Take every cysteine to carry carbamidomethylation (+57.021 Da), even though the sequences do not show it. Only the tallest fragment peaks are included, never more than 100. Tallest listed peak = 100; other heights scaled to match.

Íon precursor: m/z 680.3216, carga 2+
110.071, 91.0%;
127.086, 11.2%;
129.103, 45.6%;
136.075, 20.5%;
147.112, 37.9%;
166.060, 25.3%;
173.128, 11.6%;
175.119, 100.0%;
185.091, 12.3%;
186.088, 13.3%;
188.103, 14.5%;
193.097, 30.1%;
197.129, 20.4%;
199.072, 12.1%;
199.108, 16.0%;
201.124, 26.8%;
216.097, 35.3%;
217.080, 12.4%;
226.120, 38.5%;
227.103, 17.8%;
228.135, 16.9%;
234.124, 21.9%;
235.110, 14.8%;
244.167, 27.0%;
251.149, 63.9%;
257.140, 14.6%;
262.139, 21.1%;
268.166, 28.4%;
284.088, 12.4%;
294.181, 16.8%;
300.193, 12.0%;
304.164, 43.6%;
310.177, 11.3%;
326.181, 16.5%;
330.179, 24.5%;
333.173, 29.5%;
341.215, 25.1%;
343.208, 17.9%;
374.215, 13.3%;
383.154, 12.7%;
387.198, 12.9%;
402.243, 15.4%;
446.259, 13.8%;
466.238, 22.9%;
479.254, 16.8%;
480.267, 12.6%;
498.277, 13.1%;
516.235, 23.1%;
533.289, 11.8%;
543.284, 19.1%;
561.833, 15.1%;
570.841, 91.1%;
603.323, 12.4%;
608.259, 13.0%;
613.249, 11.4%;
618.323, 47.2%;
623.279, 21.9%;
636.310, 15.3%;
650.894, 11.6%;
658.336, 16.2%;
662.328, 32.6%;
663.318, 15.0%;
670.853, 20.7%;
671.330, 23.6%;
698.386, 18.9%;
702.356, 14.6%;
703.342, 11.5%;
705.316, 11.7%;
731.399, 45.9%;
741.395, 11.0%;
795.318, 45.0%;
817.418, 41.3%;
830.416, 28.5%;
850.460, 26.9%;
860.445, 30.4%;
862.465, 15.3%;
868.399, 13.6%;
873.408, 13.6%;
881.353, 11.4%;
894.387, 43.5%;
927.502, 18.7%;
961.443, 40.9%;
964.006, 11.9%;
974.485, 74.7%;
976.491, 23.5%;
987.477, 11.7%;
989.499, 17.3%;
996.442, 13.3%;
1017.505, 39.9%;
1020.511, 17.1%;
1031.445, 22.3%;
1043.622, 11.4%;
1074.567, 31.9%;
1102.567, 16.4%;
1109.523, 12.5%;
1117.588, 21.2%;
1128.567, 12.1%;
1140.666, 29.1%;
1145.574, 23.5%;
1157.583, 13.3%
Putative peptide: TNLHVGN(deam)GFDER
Confidence: fairly confident
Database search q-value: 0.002
Source protein: Succinate-semialdehyde dehydrogenase (ALDH5A1, A0AAA9TXM1)
Protein positions: 357-368
Precursor neutral mass: 1358.629 Da
Order taken from the database: T1-N2, G6-N7, G8-D10
Peaks accounted for:
- y1, 175.12
- y2, 304.16
- y5, 623.28
- y7, 795.32
- y8, 894.39
- y9, 1031.45
- y9(2+), 516.24
- b2, 216.10
- b4, 466.24
- b2-NH3, 199.07
- a2, 188.10
- imm. H, 110.07

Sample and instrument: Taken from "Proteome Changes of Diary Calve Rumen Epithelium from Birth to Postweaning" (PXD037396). Sampled organism(s): Bos taurus. Sample details: strain: Holstein; material: rumen epithelium. Protease for the digest: trypsin. Measured on Q Exactive HF (HCD).